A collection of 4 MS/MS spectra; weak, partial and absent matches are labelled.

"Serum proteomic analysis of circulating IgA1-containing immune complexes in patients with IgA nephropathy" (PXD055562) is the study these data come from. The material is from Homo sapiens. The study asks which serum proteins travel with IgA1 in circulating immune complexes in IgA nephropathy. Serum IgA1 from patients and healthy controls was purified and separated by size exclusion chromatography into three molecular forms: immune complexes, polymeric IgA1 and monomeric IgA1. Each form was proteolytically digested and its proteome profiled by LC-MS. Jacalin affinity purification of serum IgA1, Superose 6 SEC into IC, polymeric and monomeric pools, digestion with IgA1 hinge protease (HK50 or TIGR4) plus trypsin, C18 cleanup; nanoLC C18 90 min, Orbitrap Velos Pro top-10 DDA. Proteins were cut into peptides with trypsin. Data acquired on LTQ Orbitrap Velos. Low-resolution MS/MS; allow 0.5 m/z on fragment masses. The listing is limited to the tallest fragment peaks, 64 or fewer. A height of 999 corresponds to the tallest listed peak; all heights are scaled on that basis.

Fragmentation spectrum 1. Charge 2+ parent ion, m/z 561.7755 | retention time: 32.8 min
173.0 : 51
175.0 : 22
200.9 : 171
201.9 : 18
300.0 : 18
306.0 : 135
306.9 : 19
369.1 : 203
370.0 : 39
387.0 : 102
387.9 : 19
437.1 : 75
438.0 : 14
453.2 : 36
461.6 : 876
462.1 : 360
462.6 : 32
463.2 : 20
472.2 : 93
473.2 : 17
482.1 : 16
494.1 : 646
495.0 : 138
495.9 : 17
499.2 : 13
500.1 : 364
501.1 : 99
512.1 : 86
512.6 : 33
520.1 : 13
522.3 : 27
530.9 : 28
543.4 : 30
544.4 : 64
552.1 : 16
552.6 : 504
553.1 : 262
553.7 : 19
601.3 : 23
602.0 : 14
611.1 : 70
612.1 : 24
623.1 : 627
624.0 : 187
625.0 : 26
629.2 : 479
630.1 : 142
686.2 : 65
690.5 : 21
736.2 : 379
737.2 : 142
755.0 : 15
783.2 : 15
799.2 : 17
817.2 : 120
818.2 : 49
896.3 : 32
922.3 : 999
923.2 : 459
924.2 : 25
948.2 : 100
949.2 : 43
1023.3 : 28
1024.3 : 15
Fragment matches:
| m/z | ion |
|---|---|
| 173.0 | a2 |
| 175.0 | y1 |
| 200.9 | b2 |
| 306.0 | y2 |
| 369.1 | b3-H2O |
| 387.0 | b3 |
| 387.9 | b3 isotope |
| 437.1 | y3 |
| 438.0 | y3 isotope |
| 461.6 | y7++ |
| 472.2 | a4 |
| 482.1 | b4-H2O |
| 494.1 | y4 |
| 495.0 | y4 isotope |
| 500.1 | b4 |
| 501.1 | b4 isotope |
| 512.1 | y8++ |
| 552.6 | prec-H2O++ |
| 601.3 | a5 |
| 611.1 | b5-H2O |
| 612.1 | b5-H2O isotope |
| 623.1 | y5 |
| 624.0 | y5 isotope |
| 629.2 | b5 |
| 630.1 | b5 isotope |
| 686.2 | b6 |
| 736.2 | y6 |
| 737.2 | y6 isotope |
| 799.2 | b7-H2O |
| 817.2 | b7 |
| 818.2 | b7 isotope |
| 922.3 | y7 |
| 923.2 | y7 isotope |
| 948.2 | b8 |
| 949.2 | b8 isotope |
| 1023.3 | y8 |
| 1024.3 | y8 isotope |
Proposed sequence: VTWIEGMMR
Match probability: 99%
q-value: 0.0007 | Source protein: Apolipoprotein(a) (LPA, P08519) | Position in protein: 2030-2038

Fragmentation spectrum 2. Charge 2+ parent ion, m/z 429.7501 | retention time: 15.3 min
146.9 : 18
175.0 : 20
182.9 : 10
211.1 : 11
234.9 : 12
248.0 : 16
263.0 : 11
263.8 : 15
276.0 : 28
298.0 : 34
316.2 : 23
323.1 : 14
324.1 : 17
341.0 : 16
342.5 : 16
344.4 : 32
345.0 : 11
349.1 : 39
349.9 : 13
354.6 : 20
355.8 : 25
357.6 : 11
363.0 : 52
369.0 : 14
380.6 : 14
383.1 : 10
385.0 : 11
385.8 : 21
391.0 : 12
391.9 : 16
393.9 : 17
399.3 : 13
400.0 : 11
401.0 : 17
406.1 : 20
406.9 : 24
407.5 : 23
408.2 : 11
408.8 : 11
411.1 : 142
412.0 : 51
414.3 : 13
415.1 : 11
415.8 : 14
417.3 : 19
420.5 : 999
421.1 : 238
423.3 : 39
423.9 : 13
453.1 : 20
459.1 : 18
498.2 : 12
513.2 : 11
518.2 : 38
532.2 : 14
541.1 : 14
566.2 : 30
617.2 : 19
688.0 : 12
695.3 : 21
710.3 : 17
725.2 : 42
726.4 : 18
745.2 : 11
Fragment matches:
| m/z | ion |
|---|---|
| 276.0 | y2 |
| 420.5 | prec-H2O++ |
| 453.1 | b4-NH3 |
| 518.2 | y4 |
| 566.2 | b5-NH3 |
| 695.3 | b6-NH3 |
Proposed sequence: QLVEIEK
Match probability: 55%

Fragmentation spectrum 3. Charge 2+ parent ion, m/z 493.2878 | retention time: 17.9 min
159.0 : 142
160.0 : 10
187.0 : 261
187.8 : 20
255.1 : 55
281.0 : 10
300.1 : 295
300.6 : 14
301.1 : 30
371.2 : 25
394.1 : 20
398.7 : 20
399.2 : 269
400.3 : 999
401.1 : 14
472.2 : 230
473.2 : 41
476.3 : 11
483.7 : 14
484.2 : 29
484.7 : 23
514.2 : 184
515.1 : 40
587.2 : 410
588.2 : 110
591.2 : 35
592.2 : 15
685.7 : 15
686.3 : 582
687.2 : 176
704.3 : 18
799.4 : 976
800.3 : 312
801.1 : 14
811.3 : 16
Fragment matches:
| m/z | ion |
|---|---|
| 472.2 | b4 |
| 473.2 | b4 isotope |
| 484.2 | prec-H2O++ |
| 514.2 | y4 |
| 515.1 | y4 isotope |
Proposed sequence: DIDQILLR
Match probability: 30%

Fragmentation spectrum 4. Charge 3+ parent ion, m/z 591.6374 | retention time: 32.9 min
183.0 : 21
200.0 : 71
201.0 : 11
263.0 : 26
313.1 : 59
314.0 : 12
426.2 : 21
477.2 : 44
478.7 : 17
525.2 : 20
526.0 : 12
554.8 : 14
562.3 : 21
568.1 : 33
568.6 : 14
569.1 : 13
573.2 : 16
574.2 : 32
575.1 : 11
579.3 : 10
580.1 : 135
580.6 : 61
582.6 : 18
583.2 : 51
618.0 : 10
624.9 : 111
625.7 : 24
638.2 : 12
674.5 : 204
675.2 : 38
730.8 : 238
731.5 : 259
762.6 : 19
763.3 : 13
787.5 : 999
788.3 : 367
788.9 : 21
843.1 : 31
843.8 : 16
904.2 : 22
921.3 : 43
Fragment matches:
| m/z | ion |
|---|---|
| 183.0 | b2-NH3 |
| 200.0 | b2 |
| 313.1 | b3 |
| 426.2 | b4 |
| 525.2 | b5 |
| 624.9 | y10++ |
| 674.5 | y11++ |
| 730.8 | y12++ |
| 787.5 | y13++ |
Proposed sequence: AQLLVIENEVCNHYK
Match probability: 90%
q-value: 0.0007 | Source protein: Apolipoprotein(a) (LPA, P08519) | Position in protein: 1958-1972